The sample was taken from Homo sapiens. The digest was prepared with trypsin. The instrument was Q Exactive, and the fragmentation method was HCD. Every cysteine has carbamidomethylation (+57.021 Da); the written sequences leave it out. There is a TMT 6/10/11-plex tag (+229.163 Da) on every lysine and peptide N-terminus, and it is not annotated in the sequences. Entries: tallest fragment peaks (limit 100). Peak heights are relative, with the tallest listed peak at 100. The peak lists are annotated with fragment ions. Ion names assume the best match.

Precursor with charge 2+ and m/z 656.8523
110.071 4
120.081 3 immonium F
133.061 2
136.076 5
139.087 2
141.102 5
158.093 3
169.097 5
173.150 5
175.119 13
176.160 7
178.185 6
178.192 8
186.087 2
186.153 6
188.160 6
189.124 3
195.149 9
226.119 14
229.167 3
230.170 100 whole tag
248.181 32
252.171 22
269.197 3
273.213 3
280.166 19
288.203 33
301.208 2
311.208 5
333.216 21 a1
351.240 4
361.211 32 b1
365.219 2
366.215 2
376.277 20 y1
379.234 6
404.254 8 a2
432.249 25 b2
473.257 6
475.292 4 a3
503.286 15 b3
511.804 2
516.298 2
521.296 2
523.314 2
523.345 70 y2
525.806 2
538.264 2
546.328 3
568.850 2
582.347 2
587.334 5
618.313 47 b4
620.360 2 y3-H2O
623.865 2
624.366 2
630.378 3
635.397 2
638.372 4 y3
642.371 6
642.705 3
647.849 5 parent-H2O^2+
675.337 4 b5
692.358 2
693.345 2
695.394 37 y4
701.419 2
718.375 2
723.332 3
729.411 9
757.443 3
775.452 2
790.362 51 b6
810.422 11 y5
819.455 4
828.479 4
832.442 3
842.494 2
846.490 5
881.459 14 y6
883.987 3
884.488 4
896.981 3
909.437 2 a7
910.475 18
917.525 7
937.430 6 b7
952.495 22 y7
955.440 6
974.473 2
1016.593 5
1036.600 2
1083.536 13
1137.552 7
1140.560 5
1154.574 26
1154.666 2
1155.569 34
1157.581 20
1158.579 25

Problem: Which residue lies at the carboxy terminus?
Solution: Lysine [K].

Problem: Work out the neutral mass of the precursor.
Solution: 1311.690 Da; that is (m/z − 1.00728) times 2.

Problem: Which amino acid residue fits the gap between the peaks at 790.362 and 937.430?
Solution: The spacing comes out at 147.068. That corresponds to phenylalanine (F), residue mass 147.068.

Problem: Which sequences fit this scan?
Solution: MAADGDFK 99%

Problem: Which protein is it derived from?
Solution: Galectin-1 (LGALS1, P09382), residues 121 to 128.

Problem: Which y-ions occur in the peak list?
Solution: y1, y2, y3, y4, y5, y6 and y7.